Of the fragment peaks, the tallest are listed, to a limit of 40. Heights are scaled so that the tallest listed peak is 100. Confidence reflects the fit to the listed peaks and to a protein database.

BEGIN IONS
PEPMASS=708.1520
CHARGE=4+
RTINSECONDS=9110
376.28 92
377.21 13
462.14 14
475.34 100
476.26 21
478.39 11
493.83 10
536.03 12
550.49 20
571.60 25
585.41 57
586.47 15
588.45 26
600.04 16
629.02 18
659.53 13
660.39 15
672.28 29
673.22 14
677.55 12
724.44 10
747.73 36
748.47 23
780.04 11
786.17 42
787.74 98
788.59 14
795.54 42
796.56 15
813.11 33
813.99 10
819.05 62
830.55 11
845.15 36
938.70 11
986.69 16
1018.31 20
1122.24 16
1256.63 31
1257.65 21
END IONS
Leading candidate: (+229.16)-LLEPIC(+57.02)DADPSALANYVVALVK(+229.16)
Estimated probability: 0.90
Elemental formula: C123[13C]8H215N27[15N]2O37S | Mass error: +0.9 ppm | Share of listed intensity explained: 63%
Peaks accounted for: 376.28 (y1+), 475.34 (y2+), 588.45 (y3+), 659.53 (y4+), 787.74 (y13++), 845.15 (y14++), 1018.31 (y17++), 585.41 (b3+), 795.54 (b5+), 478.39 (b6++), 536.03 (b7++), 1256.63 (b9+), 629.02 (b9++), 677.55 (b10++), 813.11 (b13++), 377.21 (y1+ 13C), 476.26 (y2+ 13C), 586.47 (b3+ 13C), 796.56 (b5+ 13C), 1257.65 (b9+ 13C)

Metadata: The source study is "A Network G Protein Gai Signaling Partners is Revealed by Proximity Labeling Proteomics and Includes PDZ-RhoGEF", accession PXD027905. In terms of species, the sample is from Homo sapiens. Protease used: trypsin. Fragmentation by CID; spectra measured on Orbitrap Fusion. MS2 resolution: low (0.5 m/z tolerance).